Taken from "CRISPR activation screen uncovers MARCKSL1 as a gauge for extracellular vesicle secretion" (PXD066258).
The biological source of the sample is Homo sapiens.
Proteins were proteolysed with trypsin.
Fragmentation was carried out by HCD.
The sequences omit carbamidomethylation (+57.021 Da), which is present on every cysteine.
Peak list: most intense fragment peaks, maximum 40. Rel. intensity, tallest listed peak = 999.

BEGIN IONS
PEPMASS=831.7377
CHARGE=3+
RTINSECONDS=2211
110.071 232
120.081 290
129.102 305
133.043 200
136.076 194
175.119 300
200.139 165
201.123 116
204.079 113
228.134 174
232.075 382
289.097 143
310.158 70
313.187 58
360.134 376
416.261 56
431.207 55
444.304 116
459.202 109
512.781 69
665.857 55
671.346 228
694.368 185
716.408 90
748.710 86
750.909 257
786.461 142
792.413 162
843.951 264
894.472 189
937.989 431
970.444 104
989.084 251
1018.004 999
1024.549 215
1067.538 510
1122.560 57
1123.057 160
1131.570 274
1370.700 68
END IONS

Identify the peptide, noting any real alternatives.
ACQVCSTWIGSGVVSDLNDLRR
Posterior probability: 0.99

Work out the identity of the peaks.
175.12 is y1; 444.30 is y3; 786.46 is y6; 665.86 is y12++; 694.37 is y13++; 750.91 is y14++; 843.95 is y15++; 894.47 is y16++; 937.99 is y17++; 1018.00 is y18++; 1067.54 is y19++; 1131.57 is y20++; 232.08 is b2; 360.13 is b3; 459.20 is b4; 1370.70 is y13-NH3; 1122.56 is y20-H2O++; 1123.06 is y20-NH3++; 204.08 is a2; 431.21 is a4; 200.14 is int(QV-CO); 228.13 is int(QV); 289.10 is int(CQ); 133.04 is Imm-C(cam)

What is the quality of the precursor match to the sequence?
The computed m/z is 831.7373; the error is therefore +0.5 ppm.

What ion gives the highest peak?
Identity of m/z 1018.004: y18++ - the last 18 residues (CSTWIGSGVVSDLNDLRR), charge 2+.